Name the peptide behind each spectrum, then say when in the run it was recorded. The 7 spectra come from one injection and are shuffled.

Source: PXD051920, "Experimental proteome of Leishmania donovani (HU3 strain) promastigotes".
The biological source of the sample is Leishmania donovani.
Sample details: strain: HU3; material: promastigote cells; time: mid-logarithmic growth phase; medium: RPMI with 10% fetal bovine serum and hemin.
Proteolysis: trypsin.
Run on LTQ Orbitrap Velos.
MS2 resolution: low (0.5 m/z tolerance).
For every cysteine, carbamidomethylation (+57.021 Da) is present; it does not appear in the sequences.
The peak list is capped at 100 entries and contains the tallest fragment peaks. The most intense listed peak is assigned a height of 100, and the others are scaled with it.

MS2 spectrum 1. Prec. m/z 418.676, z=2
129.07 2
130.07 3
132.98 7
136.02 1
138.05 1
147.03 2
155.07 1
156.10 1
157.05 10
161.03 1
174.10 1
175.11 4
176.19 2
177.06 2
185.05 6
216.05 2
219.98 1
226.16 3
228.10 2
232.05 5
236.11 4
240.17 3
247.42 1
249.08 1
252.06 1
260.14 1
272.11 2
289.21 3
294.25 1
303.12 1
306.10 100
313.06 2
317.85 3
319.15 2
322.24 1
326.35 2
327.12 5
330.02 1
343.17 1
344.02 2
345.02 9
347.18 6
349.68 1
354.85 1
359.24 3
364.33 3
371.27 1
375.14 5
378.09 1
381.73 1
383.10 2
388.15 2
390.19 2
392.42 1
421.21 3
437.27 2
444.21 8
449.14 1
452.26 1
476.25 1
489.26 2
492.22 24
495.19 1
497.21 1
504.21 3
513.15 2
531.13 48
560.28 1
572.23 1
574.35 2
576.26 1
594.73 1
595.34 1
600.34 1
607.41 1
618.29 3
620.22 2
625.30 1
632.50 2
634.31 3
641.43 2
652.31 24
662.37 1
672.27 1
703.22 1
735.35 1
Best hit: SPCADMR
ID confidence: 99%
Annotation: a2 or y1-H2O (157.05); y1 (175.11); b2 (185.05); y2-NH3 (289.21); y2 (306.10); b3-H2O (327.12); b3 (345.02); y6^2 (375.14); a4 (388.15); y3 (421.21); y4 (492.22); b5-H2O (513.15); b5 (531.13); y5 (652.31)
Retention time: 21.9 min

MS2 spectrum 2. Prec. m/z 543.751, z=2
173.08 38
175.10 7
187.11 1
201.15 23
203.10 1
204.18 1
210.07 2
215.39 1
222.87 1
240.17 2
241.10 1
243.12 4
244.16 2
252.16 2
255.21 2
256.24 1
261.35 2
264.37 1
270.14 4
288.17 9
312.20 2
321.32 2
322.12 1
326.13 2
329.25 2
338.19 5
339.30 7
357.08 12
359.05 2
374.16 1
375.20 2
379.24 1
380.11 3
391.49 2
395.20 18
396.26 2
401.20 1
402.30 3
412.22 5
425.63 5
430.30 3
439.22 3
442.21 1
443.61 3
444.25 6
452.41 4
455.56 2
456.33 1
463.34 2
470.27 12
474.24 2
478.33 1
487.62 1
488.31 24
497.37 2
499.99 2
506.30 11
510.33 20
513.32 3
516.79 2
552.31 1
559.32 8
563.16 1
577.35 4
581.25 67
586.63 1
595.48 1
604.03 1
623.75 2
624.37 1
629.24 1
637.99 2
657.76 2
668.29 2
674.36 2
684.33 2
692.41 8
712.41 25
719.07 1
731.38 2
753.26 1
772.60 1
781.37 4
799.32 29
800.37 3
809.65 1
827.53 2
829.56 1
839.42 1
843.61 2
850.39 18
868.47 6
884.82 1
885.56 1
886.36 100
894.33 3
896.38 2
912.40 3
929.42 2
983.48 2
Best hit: SLSSMADGYR
ID confidence: 99%
Annotation: a2 (173.08); y1 (175.10); b2 (201.15); b3-H2O (270.14); b3 (288.17); y2 (338.19); b4-H2O or y6^2 (357.08); y3 (395.20); y3 iso1 (396.26); b5-H2O (488.31); b5 (506.30); y4 (510.33); b6-H2O (559.32); b6 (577.35); y5 (581.25); b7 (692.41); y6 (712.41); b8-H2O (731.38); y7-H2O (781.37); y7 (799.32); y7 iso1 (800.37); y8 (886.36); b9-H2O (894.33); b9 (912.40)
Retention time: 78.6 min

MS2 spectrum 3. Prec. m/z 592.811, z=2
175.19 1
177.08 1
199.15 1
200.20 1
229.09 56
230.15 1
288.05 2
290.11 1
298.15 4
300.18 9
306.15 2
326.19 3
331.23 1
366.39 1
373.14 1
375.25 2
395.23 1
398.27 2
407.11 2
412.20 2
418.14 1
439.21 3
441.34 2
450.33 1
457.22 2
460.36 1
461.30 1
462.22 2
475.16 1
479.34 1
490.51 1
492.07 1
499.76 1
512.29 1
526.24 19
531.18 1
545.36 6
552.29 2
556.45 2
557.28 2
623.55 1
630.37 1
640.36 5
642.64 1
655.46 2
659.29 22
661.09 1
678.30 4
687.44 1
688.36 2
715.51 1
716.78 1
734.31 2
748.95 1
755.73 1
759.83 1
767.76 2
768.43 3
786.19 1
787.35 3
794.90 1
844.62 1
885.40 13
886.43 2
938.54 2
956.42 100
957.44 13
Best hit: FHLFNPEAPL
ID confidence: 99%
Annotation: y2 (229.09); y3 (300.18); y5 (526.24); b4 (545.36); y6 (640.36); b5 (659.29); y7 (787.35); b7 (885.40); b7 iso1 (886.43); b8 (956.42); b8 iso1 (957.44)
Retention time: 155.5 min

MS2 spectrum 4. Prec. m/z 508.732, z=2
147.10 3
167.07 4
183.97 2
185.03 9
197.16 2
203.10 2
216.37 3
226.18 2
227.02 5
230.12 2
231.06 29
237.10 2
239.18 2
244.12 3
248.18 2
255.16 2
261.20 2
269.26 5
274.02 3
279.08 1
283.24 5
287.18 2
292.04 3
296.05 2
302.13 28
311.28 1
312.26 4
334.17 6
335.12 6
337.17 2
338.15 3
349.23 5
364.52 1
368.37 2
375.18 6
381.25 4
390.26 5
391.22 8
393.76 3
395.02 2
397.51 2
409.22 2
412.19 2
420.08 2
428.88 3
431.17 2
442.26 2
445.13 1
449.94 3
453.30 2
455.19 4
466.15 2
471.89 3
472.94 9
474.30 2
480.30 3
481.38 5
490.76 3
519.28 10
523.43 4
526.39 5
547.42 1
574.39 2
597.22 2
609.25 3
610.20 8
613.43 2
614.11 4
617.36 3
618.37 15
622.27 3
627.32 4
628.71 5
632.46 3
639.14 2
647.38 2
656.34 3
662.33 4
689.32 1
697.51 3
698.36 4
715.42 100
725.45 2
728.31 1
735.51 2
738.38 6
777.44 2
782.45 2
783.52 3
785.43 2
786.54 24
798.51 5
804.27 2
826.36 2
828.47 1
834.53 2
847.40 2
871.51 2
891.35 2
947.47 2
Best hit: DDAPVEENK
ID confidence: 99%
Annotation: y1 (147.10); a2 (203.10); b2 (231.06); b3 (302.13); b4-H2O (381.25); y3 (390.26); b5-H2O (480.30); y4 (519.28); b6-H2O (609.25); y5 (618.37); b6 (627.32); y6-NH3 (698.36); y6 (715.42); b7-H2O (738.38); y7 (786.54)
Retention time: 20.2 min

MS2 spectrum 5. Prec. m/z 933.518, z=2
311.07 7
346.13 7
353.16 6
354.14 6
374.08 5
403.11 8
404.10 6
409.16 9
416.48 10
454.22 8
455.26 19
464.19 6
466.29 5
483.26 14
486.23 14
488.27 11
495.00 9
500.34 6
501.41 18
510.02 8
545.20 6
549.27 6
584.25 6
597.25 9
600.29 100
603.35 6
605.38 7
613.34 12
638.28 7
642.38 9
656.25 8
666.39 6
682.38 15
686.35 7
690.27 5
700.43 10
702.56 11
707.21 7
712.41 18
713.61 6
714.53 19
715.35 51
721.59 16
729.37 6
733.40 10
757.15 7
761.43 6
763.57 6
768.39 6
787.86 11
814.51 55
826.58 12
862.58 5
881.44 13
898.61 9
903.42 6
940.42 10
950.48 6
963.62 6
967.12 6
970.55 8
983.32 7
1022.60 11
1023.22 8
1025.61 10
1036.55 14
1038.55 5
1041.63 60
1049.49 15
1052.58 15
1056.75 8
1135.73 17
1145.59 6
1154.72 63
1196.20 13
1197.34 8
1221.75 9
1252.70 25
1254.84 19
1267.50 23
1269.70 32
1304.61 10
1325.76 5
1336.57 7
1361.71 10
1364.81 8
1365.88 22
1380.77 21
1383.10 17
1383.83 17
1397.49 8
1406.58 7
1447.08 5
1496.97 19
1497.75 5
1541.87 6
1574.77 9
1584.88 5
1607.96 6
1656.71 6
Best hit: LPCLEVLNLVDNPITR
ID confidence: 99%
Annotation: b3-H2O (353.16); b4-H2O (466.29); y4 (486.23); y5 (600.29); b5 (613.34); b6 (712.41); y6 (715.35); y7 (814.51); y9 (1041.63); b9 (1052.58); y10 (1154.72); y12-H2O (1364.81); b12 (1380.77)
Retention time: 176.0 min

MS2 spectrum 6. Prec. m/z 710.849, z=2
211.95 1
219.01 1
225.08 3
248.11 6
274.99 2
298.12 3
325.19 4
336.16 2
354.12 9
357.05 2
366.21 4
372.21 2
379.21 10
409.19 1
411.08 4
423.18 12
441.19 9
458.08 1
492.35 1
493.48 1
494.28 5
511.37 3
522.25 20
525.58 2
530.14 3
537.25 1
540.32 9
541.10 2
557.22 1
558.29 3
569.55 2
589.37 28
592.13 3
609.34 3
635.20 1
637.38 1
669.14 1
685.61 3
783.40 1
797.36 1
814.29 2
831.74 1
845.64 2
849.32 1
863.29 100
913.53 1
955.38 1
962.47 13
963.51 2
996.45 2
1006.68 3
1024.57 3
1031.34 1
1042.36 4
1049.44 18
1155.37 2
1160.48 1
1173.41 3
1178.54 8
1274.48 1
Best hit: ELESVCNPIMTK
ID confidence: 99%
Annotation: b2-H2O (225.08); y2 (248.11); b3-H2O (354.12); b3 (372.21); y3 (379.21); y7-H2O^2 (423.18); b4-H2O (441.19); a5 (530.14); b5-H2O (540.32); b5 (558.29); y5 (589.37); b7-H2O (814.29); y7 (863.29); y8 (962.47); y8 iso1 (963.51); b9-H2O (1024.57); b9 (1042.36); y9 (1049.44); b10 (1173.41); y10 (1178.54)
Retention time: 99.3 min

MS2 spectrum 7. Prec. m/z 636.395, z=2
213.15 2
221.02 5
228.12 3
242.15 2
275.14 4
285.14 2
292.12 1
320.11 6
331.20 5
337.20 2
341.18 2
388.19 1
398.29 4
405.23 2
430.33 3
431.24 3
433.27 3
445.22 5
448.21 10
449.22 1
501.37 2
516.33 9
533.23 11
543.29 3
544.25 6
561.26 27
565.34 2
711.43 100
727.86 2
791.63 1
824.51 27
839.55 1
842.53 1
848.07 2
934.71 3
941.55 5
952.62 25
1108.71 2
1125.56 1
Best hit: YGVQIPIAVLAK
ID confidence: 99%
Annotation: b2 (221.02); a3 (292.12); b3 (320.11); y3 (331.20); y4 (430.33); b4 (448.21); b4 iso1 (449.22); y5 (501.37); a5 (533.23); b5-H2O (543.29); b5-NH3 (544.25); b5 (561.26); y7 (711.43); y8 (824.51); b8 (842.53); b9 (941.55); y9 (952.62)
Retention time: 154.9 min